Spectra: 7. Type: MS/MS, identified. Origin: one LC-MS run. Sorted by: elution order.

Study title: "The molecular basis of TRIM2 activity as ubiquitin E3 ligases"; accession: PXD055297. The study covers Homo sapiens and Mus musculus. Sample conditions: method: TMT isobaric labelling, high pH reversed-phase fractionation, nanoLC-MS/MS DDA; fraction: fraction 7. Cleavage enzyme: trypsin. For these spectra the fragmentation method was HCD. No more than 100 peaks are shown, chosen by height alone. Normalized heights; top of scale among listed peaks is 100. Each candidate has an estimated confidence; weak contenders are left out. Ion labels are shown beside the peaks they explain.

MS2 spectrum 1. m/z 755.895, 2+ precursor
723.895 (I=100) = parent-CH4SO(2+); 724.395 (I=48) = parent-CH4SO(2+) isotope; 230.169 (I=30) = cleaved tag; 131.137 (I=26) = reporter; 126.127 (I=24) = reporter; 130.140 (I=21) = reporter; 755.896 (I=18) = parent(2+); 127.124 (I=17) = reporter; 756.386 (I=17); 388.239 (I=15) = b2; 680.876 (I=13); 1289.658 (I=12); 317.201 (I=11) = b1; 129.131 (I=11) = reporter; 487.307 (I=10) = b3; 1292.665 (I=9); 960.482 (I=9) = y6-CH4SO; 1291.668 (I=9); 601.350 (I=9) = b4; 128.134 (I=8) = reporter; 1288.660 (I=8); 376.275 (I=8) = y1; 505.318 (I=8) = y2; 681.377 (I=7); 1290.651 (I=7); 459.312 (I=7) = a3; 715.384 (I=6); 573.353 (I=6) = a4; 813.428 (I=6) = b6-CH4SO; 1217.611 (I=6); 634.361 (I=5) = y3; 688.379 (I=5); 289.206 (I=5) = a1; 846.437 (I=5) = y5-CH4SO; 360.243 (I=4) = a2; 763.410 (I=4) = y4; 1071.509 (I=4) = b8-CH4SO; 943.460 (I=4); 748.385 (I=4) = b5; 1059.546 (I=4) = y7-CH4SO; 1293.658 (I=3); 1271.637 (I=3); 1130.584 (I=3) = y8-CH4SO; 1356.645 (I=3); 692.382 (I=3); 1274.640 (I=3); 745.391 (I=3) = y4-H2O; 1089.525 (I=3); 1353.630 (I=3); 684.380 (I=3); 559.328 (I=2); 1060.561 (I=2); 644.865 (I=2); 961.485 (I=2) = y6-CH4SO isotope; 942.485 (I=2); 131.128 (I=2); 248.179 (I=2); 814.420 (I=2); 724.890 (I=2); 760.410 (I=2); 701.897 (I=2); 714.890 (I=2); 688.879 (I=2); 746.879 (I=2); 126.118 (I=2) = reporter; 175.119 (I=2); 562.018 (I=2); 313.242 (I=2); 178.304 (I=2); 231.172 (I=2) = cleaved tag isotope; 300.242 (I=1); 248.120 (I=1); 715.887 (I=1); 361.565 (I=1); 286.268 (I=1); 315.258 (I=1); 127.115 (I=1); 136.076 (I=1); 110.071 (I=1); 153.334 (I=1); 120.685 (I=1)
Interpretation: (tmt)-SAVNM(ox)EEEK(tmt) [firm]

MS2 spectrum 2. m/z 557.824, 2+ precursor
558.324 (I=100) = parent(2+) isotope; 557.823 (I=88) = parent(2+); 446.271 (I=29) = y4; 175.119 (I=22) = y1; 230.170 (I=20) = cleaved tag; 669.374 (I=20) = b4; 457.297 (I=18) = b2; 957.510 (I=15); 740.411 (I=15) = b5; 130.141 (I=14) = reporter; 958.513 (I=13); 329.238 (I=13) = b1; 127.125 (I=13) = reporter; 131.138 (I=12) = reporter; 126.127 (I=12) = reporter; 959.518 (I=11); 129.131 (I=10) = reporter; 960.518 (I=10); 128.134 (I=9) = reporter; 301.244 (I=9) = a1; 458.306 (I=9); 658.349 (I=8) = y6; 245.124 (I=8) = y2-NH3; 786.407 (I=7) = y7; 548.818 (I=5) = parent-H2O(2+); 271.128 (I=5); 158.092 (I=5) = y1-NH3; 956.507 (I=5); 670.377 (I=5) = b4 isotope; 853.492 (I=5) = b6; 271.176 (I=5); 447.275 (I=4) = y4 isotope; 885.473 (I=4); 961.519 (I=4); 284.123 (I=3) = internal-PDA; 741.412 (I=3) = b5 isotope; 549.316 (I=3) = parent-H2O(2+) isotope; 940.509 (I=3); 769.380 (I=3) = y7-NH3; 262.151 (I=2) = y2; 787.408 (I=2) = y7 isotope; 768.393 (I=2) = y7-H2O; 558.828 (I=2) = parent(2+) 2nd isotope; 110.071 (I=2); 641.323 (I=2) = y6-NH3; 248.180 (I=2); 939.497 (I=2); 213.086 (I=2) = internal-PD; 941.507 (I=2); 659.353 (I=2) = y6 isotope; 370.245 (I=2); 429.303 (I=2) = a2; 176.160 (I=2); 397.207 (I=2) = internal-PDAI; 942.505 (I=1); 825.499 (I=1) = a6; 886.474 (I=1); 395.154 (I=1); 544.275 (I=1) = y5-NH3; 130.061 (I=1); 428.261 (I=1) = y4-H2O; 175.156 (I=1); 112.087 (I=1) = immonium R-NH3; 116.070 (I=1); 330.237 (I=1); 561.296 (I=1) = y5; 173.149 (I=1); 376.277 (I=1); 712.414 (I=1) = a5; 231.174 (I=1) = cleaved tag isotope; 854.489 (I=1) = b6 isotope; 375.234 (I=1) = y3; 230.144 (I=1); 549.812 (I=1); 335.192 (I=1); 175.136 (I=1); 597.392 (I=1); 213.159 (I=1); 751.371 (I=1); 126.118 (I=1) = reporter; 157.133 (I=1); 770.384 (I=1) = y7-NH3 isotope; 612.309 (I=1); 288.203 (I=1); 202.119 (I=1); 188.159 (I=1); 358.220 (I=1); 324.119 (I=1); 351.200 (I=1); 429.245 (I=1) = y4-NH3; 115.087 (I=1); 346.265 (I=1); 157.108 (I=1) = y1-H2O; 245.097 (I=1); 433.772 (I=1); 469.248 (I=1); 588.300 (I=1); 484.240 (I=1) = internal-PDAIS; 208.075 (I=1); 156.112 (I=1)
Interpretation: (tmt)-VQPDAISR [firm]

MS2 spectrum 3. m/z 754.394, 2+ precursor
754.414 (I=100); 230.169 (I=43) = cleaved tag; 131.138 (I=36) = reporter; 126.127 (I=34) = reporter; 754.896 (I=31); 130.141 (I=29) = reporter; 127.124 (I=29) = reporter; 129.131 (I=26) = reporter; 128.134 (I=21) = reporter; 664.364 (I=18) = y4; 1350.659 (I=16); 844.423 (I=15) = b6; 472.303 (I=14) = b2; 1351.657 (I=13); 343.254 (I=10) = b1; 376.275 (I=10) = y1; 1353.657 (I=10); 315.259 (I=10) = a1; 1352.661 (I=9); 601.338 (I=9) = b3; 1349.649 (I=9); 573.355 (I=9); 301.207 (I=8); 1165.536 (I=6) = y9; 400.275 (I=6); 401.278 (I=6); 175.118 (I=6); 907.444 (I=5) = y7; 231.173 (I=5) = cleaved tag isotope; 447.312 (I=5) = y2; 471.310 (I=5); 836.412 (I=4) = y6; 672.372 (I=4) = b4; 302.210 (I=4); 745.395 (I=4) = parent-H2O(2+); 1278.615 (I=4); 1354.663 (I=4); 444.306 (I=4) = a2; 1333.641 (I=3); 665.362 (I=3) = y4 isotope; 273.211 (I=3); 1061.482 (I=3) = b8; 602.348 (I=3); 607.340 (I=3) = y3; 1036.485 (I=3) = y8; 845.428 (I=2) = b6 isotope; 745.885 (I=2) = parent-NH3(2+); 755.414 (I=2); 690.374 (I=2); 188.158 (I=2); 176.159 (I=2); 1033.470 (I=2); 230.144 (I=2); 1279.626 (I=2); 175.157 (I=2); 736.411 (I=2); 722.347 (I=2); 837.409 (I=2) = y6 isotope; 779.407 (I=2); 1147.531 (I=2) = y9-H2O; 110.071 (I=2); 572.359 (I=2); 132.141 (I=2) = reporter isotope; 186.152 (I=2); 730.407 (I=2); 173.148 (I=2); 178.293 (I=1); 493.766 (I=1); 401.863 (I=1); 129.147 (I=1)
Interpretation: (tmt)-LEEAGDGC(cam)AK(tmt) [firm]

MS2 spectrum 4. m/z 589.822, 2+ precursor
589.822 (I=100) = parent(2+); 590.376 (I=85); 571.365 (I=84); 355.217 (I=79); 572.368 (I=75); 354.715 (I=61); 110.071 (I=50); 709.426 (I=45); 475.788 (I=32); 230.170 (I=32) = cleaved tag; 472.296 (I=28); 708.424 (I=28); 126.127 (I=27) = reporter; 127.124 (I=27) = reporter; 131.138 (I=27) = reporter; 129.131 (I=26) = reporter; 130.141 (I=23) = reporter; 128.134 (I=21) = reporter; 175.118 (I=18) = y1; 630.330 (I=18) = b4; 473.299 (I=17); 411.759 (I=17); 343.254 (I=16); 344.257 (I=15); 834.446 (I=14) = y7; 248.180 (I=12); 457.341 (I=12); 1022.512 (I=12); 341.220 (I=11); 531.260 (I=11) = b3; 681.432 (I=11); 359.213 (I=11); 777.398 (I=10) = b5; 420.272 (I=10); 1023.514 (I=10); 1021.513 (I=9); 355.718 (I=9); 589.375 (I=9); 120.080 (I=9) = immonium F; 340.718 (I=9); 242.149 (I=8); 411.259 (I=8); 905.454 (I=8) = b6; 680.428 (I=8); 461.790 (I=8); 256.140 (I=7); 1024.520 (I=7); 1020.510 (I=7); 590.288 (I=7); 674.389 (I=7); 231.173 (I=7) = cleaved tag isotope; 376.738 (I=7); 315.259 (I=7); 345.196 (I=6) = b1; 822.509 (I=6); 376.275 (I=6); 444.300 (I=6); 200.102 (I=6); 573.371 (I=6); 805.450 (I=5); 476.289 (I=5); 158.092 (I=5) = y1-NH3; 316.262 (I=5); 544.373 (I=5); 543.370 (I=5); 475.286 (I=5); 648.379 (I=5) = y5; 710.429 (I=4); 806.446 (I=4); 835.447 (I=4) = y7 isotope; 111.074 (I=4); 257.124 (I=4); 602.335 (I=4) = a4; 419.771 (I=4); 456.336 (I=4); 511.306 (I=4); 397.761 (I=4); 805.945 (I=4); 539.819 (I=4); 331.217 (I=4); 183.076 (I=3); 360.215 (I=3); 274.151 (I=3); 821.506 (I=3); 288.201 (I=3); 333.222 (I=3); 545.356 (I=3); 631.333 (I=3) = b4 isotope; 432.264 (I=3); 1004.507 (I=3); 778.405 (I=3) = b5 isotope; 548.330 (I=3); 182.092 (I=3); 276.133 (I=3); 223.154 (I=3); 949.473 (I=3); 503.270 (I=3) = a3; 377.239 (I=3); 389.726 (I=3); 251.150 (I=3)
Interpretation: (tmt)-DGEVFQVR [good]

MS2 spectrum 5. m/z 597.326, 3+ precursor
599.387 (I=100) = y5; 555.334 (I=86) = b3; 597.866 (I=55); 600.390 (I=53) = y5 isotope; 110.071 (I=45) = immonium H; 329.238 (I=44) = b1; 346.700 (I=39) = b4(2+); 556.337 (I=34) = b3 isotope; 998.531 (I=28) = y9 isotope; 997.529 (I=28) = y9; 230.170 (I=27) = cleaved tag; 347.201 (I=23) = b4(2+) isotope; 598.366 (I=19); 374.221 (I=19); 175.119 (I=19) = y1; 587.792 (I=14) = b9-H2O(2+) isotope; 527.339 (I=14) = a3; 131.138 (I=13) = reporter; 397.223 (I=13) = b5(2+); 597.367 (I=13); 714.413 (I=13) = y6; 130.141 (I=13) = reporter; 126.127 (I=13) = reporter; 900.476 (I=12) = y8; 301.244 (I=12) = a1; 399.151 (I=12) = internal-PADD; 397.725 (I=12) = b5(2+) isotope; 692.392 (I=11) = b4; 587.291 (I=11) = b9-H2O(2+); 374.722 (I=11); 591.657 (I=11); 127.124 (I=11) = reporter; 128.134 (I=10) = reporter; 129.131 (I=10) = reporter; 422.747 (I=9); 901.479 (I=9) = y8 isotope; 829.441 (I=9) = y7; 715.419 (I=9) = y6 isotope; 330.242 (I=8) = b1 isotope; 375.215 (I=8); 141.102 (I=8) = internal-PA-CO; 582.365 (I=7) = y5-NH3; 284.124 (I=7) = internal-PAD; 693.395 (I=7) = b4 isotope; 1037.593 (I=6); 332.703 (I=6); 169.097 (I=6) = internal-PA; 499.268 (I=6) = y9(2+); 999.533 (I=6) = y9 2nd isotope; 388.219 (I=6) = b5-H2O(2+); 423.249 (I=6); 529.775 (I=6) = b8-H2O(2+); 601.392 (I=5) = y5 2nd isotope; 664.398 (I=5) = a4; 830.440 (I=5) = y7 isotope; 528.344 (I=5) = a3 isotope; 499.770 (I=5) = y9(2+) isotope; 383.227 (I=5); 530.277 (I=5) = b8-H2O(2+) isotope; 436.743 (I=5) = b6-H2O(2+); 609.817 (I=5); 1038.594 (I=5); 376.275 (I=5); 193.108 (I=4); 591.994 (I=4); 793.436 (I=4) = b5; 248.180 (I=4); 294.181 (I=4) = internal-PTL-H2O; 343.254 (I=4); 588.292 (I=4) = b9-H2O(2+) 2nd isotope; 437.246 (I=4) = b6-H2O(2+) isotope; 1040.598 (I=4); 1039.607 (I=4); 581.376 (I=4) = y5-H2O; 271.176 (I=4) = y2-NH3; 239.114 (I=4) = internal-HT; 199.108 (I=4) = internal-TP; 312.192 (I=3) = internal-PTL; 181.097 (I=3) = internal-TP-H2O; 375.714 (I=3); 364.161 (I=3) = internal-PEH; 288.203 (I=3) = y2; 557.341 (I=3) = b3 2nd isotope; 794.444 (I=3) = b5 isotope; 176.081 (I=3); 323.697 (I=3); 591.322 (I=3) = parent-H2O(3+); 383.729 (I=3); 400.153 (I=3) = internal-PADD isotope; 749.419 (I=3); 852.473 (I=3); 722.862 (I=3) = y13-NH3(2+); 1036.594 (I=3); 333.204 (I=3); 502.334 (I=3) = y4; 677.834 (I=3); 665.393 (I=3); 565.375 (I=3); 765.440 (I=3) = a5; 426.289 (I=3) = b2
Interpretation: (tmt)-VPEHTPADDPTLLR [firm]

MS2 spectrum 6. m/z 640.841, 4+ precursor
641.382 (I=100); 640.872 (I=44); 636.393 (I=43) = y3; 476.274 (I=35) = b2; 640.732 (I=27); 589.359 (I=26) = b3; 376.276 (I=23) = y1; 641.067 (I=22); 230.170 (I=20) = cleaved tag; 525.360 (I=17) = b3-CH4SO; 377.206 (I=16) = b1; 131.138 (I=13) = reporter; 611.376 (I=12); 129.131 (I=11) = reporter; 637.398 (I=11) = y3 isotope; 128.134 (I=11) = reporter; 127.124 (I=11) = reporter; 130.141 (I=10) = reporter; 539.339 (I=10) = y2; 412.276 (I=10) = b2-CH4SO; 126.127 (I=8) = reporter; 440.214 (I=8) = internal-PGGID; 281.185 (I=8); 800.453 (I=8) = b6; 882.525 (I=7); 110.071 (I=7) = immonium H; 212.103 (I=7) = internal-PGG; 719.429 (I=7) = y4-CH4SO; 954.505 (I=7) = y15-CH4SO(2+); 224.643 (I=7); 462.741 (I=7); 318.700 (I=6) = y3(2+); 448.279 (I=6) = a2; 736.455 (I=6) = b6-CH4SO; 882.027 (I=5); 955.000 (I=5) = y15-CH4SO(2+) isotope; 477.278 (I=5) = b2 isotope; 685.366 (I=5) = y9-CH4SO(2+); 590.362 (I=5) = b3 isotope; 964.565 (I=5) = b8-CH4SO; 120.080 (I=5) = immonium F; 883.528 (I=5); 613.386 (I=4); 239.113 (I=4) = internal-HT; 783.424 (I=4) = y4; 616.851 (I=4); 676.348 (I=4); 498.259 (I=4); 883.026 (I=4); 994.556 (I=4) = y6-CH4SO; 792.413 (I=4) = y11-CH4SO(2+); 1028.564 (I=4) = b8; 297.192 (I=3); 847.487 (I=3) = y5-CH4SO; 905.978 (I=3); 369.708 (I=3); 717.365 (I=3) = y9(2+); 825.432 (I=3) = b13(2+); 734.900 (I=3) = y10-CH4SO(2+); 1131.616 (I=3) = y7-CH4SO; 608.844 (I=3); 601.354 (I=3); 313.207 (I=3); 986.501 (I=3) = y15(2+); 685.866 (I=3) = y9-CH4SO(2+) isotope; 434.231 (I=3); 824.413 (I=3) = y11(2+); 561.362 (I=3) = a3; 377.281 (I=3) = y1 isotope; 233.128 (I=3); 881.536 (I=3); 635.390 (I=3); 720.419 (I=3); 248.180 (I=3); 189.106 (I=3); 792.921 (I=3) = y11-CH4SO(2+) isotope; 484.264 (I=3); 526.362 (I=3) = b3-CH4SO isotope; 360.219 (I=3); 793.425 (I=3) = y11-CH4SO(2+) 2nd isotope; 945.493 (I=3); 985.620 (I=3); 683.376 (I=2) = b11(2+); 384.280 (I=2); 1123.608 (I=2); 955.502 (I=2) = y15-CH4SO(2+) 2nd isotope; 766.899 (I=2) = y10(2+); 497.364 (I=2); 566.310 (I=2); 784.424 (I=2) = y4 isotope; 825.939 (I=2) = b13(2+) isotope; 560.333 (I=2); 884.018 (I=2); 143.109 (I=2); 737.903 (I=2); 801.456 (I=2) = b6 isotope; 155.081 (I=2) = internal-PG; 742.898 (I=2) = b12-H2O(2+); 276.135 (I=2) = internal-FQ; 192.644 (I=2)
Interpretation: (tmt)-M(ox)VIPGGIDVHTHFQM(ox)PYK(tmt) [firm]

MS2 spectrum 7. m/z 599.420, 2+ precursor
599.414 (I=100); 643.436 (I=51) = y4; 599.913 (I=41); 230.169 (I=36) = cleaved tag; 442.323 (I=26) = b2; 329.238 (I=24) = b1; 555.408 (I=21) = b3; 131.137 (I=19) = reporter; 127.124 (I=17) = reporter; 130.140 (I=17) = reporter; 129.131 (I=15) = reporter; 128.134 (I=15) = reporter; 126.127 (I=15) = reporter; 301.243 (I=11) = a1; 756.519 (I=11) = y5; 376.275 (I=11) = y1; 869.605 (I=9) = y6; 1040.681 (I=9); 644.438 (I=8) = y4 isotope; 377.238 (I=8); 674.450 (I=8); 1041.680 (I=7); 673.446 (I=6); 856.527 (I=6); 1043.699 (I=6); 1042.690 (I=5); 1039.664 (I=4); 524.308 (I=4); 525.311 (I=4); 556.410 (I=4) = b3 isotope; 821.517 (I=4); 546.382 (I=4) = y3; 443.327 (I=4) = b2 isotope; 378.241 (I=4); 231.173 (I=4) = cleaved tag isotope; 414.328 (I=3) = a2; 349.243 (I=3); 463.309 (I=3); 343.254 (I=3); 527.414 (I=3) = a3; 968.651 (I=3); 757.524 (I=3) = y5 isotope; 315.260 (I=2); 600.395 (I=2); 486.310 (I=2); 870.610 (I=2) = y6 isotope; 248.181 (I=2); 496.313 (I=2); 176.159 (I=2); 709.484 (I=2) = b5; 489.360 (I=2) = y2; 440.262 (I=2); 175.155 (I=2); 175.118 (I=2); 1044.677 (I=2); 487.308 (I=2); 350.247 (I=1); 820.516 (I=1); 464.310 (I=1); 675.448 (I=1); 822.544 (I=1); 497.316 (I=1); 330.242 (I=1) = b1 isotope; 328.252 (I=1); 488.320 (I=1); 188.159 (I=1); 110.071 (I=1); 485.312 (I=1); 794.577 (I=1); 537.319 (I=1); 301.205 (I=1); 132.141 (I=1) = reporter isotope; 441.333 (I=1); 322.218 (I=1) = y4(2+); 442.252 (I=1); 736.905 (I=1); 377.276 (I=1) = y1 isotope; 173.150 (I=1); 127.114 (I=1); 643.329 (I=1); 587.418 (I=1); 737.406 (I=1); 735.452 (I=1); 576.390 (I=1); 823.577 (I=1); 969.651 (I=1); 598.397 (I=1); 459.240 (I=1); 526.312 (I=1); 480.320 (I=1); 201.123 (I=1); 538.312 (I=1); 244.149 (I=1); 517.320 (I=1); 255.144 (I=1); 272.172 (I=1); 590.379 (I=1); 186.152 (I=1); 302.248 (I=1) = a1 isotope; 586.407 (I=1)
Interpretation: (tmt)-VILPGLK(tmt) [firm]